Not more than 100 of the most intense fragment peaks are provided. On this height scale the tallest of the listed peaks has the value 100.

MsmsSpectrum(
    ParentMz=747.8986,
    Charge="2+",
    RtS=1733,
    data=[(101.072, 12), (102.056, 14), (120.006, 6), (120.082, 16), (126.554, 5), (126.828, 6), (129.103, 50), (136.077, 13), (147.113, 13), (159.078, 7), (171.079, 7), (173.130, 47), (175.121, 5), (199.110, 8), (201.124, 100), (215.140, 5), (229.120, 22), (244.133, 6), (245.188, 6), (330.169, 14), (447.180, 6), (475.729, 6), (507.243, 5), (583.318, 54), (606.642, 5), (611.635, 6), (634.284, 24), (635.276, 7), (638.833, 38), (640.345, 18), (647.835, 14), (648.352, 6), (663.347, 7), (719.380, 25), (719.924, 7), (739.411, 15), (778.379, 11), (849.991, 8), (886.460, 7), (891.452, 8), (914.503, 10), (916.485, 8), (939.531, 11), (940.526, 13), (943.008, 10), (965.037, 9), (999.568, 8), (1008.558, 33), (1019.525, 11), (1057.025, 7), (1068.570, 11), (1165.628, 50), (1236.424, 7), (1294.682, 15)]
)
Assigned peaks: 147.113 y1; 640.345 y5; 739.411 y6; 939.531 y8; 1068.570 y9; 1165.628 y10; 583.318 y10(2+); 1294.682 y11; 647.835 y11(2+); 201.124 b2; 330.169 b3; 129.103 y1-H2O; 638.833 y11-H2O(2+); 173.130 a2; 229.120 internal VE; 663.347 internal PESLVH; 101.072 immonium Q; 102.056 immonium E
Interpretation: TVEPESLVHDLQK - 99%
Monoisotopic mass: 1493.7726 Da | Precursor mass error: +6.7 ppm | Backbone bonds with an ion: 7 of 12 | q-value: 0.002 | Source protein: Acetoin utilization protein AcuB (SAMN02745219_02864, A0A1M6KF41) | Observed mass: 1493.783 Da

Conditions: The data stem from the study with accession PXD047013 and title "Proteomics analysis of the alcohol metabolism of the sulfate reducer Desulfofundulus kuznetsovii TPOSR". The specimen is from Desulfofundulus sp. TPOSR. Sample details: strain: TPOSR (DSM 110707); genome: GCF_011393055.1; material: cells; time: mid-exponential phase. The sample was digested using trypsin. Spectra were recorded on Orbitrap Exploris 480 using HCD fragmentation.